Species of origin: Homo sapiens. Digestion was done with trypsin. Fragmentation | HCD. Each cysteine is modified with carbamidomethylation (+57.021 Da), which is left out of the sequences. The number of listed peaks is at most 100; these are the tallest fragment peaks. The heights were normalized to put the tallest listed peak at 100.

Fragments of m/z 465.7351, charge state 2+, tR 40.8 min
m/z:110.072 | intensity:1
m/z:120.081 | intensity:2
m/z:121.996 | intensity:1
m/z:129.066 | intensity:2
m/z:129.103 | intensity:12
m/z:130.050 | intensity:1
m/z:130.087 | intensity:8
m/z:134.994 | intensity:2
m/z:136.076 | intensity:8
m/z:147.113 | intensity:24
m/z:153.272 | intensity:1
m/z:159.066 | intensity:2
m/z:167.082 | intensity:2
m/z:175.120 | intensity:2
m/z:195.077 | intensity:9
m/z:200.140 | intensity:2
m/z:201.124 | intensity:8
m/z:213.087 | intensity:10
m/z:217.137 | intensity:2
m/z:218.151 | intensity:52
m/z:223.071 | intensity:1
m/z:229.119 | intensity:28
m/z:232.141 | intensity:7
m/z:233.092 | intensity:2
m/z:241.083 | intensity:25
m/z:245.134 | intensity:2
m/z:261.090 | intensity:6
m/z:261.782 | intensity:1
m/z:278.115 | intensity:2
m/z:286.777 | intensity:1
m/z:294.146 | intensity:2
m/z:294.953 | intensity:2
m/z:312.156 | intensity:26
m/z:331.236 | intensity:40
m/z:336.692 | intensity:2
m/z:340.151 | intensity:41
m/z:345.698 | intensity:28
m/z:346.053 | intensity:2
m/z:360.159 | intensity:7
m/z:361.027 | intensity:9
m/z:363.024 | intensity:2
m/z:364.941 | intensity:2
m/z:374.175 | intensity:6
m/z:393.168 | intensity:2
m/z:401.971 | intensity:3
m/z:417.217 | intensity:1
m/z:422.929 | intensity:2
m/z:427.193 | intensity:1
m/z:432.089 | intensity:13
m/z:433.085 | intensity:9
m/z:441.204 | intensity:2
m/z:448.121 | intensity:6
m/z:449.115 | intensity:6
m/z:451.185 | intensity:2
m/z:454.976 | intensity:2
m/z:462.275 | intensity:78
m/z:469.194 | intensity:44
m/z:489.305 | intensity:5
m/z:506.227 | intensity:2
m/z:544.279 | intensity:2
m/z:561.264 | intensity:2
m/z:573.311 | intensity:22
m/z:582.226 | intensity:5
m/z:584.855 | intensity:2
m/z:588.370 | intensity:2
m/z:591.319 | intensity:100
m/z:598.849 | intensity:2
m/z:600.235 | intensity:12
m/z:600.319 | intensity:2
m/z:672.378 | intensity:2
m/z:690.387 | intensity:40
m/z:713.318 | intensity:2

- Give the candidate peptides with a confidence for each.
  [Gln->pyro-Glu]-QEVEMLAK
ID confidence: firm, 99%

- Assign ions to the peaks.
    147.113 y1
  218.151 y2
  331.236 y3
  462.275 y4
  591.319 y5
  690.387 y6
  345.698 y6++
  241.083 b2
  340.151 b3
  469.194 b4
  600.235 b5
  713.318 b6
  129.103 y1-H2O
  130.087 y1-NH3
  200.140 y2-H2O
  201.124 y2-NH3
  573.311 y5-H2O
  672.378 y6-H2O
  336.692 y6-H2O++
  223.071 b2-H2O
  451.185 b4-H2O
  582.226 b5-H2O
  213.087 a2
  312.156 a3
  217.137 internal ML-CO
  229.119 internal EV
  245.134 internal ML
  261.090 internal EM
  360.159 internal VEM
  374.175 internal EML